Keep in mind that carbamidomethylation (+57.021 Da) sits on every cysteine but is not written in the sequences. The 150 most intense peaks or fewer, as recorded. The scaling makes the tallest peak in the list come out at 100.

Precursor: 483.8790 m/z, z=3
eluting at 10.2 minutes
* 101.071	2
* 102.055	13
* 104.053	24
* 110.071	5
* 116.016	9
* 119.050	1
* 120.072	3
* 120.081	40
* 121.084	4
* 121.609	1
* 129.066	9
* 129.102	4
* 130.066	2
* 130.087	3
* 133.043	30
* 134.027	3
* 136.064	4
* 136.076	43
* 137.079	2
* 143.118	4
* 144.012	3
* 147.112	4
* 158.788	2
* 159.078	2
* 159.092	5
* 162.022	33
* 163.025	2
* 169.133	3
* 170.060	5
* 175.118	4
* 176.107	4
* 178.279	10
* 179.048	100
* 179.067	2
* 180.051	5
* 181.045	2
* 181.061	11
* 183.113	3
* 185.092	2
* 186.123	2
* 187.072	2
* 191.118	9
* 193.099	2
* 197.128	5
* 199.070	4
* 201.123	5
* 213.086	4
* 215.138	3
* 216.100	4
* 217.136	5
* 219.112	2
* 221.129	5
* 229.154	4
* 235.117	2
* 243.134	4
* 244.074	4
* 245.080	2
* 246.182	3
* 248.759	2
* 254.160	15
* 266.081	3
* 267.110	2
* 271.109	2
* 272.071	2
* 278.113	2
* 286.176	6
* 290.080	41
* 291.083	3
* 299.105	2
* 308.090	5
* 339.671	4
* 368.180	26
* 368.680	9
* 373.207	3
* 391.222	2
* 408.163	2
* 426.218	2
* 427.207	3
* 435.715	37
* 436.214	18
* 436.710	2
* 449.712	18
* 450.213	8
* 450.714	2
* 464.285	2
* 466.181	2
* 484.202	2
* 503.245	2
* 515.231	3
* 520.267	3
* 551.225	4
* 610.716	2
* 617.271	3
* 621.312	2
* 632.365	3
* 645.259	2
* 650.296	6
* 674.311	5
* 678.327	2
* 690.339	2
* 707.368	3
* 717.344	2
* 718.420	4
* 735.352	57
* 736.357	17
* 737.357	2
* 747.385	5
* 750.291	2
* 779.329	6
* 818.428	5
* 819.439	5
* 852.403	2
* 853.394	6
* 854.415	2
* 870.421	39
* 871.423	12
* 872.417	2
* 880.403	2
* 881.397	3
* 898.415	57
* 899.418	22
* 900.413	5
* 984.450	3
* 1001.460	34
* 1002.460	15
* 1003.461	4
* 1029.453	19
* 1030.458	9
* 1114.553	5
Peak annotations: 179.048 y1+, 308.090 y2+, 254.160 b2+, 391.222 b3+, 520.267 b4+, 621.312 b5+, 678.327 b6+, 339.671 b6++, 735.352 b7+, 368.180 b7++, 898.415 b8+, 449.712 b8++, 1029.453 b9+, 515.231 b9++, 290.080 y2-H2O+, 373.207 b3-H2O+, 717.344 b7-H2O+, 880.403 b8-H2O+, 881.397 b8-NH3+, 870.421 a8+, 1001.460 a9+, 159.078 internal TG, 215.138 internal LE-CO, 235.117 internal PH, 243.134 internal LE, 267.110 internal HE, 278.113 internal GGY, 102.055 Imm-E, 104.053 Imm-M, 110.071 Imm-H, 133.043 Imm-C(cam), 136.076 Imm-Y, 137.079 Imm-Y M+1, 180.051 y1+ M+1, 291.083 y2-H2O+ M+1, 368.680 b7++ M+1, 450.213 b8++ M+1, 450.714 b8++ M+2, 736.357 b7+ M+1, 737.357 b7+ M+2, 871.423 a8+ M+1, 899.418 b8+ M+1, 900.413 b8+ M+2, 1002.460 a9+ M+1, 1003.461 a9+ M+2, 1030.458 b9+ M+1
Candidate: RPHETGGYMLEC
Probability: 99%
Mods: only the fixed ones; Chemical formula: C60H92N18O20S2; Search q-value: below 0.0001; Protein: Fibronectin (FN1, P02751); Protein's organism: Homo sapiens; Measured neutral mass: 1448.615 Da; Order taken from the database: R1-P2

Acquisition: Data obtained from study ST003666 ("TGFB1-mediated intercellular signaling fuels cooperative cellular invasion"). This one is from Homo sapiens. Conditions of this sample: material: conditioned medium; strain: leader subpopulation. Digest: trypsin. Data were collected with HCD fragmentation on Thermo Orbitrap Fusion Lumos Tribrid.